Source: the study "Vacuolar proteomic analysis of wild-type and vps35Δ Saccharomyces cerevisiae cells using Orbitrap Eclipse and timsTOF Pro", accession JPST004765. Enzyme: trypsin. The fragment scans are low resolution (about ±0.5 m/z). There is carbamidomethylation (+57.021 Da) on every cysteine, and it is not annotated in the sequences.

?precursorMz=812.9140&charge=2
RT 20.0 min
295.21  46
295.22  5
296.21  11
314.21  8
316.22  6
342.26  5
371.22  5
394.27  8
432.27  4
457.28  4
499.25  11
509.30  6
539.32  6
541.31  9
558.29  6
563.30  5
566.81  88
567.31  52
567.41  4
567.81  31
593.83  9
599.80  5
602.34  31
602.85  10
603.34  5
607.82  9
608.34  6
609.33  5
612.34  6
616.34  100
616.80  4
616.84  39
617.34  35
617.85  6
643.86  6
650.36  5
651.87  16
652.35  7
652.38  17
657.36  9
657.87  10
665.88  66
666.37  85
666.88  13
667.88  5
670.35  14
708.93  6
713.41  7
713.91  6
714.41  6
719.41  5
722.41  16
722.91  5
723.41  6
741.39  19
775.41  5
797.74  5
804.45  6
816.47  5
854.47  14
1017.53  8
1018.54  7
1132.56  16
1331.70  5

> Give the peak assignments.
m/z 295.21: y2 +IY
m/z 394.27: y3 +V
m/z 608.34: y5 +DV
m/z 541.31: b5
m/z 670.35: b6 +E
m/z 741.39: b7 +A
m/z 854.47: b8 +L
m/z 1017.53: b9 +Y
m/z 1132.56: b10 +D
m/z 566.81: b10^2
m/z 616.34: b11^2 +V
m/z 665.88: b12^2 +V
m/z 722.41: b13^2 +I
m/z 652.38: b6-H2O

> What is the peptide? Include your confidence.
NKPNSEALYDVVIY 0.99

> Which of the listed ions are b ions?
b5, b6, b7, b8, b9, b10, b11, b12 and b13.